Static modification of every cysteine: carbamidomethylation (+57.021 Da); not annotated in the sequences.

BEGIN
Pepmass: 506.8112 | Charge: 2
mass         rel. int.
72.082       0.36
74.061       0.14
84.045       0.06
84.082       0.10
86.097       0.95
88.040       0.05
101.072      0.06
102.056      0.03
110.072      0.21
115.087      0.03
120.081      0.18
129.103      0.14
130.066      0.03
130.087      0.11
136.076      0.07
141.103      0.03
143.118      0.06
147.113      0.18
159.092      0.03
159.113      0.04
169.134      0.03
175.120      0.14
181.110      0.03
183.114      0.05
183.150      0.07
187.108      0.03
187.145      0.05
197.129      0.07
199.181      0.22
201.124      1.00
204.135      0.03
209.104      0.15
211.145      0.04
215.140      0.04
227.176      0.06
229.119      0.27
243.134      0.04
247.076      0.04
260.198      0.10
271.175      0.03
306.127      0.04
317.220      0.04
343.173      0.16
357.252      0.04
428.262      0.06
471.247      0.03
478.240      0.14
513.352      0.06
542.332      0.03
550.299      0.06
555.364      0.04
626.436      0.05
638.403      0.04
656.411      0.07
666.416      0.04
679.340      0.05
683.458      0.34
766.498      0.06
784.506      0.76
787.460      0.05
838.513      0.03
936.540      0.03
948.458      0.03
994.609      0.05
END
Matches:
#1 DLTGIRPLK [0.99]
Modified residues: none; Chemical formula: C45H81N13O13; Monoisotopic mass: 1011.6077 Da; Mass error: +0.2 ppm; Share of listed intensity explained: 61%; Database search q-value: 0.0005; Protein: Phosphomannomutase/phosphoglucomutase (algC, A0ABY3Z534); Species: Streptomyces rimosus; Neutral mass: 1011.608 Da; Stretches of unproven order: D1-L2
Explained peaks:
- a2, 201.124
- imm L/I, 86.097
- y7, 784.506
- y6, 683.458
- b2, 229.119
- y1, 147.113
- imm T, 74.061
- y1-18, 129.103
- y1-17, 130.087
- imm K-17, 84.082
- y2, 260.198
- int(PL-28), 183.150
- int(LT-18), 197.129
- int(TGIR), 428.262
- y4, 513.352
- y7-18, 766.498
- y5, 626.436
- a1, 88.040
- int(LT-28), 187.145
- int(PL), 211.145
- int(LT), 215.140
- y3, 357.252

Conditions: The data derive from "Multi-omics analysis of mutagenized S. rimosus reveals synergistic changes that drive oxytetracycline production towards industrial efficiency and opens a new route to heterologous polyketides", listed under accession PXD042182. The analysed material came from Streptomyces rimosus subsp. rimosus. Recorded for this sample: material: cells. Digest: trypsin. What were the spectra measured on? Q Exactive HF. The peak lists were processed by MaxQuant, which moves fragments of known charge to their 1+ m/z.